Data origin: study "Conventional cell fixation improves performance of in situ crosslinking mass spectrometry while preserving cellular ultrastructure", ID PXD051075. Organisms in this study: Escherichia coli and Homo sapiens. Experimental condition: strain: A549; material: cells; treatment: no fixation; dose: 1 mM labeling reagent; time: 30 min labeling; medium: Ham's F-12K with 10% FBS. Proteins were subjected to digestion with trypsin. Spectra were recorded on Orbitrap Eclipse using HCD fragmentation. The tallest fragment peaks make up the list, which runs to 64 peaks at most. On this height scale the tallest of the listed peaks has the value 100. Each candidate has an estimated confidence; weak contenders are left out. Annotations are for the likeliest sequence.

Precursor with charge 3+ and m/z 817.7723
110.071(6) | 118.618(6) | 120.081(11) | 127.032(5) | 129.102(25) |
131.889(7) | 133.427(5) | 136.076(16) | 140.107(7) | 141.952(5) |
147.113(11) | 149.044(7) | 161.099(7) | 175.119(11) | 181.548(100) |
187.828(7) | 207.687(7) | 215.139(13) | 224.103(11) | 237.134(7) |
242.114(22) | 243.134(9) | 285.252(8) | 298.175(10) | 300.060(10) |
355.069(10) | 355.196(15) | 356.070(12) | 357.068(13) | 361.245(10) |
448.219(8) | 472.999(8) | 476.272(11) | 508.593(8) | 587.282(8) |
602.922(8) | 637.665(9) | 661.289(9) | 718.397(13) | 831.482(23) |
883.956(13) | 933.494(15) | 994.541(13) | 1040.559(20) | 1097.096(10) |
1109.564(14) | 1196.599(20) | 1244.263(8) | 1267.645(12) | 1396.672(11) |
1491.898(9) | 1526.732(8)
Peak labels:
129.102  y1-H2O
136.076  Imm-Y
147.113  y1
298.175  b3-H2O
361.245  y3
476.272  y4
718.397  y6
831.482  y7
994.541  y8
1109.564  y9
1196.599  y10
1267.645  y11
1396.672  y12
Proposed sequence: TTITLVLK[Propionyl]EEASDYLELDTIK 90%
Modifications: propionylation on K8 | Theoretical neutral mass: 2450.3044 Da | Error: -3.8 ppm | Intensity explained: 29% | Bonds covered: 10 of 20 | Protein's organism: Homo sapiens